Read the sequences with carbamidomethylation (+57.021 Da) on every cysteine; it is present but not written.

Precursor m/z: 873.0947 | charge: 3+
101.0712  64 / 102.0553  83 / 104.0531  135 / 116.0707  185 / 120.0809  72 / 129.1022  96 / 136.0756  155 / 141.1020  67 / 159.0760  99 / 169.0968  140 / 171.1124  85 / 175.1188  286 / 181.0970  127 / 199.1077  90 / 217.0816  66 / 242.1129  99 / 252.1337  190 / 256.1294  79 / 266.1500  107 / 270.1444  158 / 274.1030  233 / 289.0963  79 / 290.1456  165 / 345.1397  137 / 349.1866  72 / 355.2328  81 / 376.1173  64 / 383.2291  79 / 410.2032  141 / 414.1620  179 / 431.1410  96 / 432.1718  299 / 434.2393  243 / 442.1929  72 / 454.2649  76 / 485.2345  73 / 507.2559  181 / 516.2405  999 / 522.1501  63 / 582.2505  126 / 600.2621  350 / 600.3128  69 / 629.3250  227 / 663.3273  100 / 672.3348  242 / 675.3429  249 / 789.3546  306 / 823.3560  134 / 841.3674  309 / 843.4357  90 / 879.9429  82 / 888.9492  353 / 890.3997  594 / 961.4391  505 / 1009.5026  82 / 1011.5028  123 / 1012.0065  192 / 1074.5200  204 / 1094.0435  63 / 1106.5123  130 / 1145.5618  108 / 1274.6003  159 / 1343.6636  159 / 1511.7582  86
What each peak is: y(1) +R at 175.1188; y(2) +D at 290.1456; y(4) +PE at 516.2405; y(5) +I at 629.3250; y(6) +C at 789.3546; y(7) +T at 890.3997; y(8) +A at 961.4391; y(9) +L at 1074.5200; y(10) +A at 1145.5618; y(12) +PT at 1343.6636; y(12)^2+ at 672.3348; y(14) +PA at 1511.7582; y(17)^2+ +PPA at 888.9492; y(20)^2+ +PGS at 1009.5026; b(2) +SA at 159.0760; b(3) +D at 274.1030; b(4) +A at 345.1397; b(5) +S at 432.1718; b(7) +PA at 600.2621; b(10) +PGS at 841.3674; b(13) +PPA at 1106.5123; b(15) +PA at 1274.6003; y(12)-H2O^2+ at 663.3273; y(17)-H2O^2+ at 879.9429; b(5)-H2O at 414.1620; b(7)-H2O at 582.2505; b(10)-H2O at 823.3560; int(PA-CO) at 141.1020; int(PA) at 169.0968; int(PT-CO) at 171.1124; int(PT-H2O) at 181.0970; int(PT) at 199.1077; int(PGS) at 242.1129; int(APT-H2O) at 252.1337; int(ASP) at 256.1294; int(PAP) at 266.1500; int(APT) at 270.1444; int(PTAL) at 383.2291; int(PAPGS) at 410.2032; int(PPAPA) at 434.2393; int(PTALA) at 454.2649; int(PAPGSP) at 507.2559; imm E at 102.0553
Assignment: SADASPAPGSPPAPAPTALATCIPEDR [near certain]
PTMs: only the fixed ones; Formula: C111H177N31O40S; Calculated mass: 2616.2490 Da; Error: +5.1 ppm; Matched intensity: 80%; Backbone bonds with an ion: 17 of 26; Protein's organism: Homo sapiens; Measured neutral mass: 2616.262 Da; Stretches of unproven order: S1-A2, P6-A7, P8-S10, P11-A13, P14-A15, P16-T17, P24-E25

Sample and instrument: Species of origin: Homo sapiens. The protease here was trypsin. Fragmented by HCD.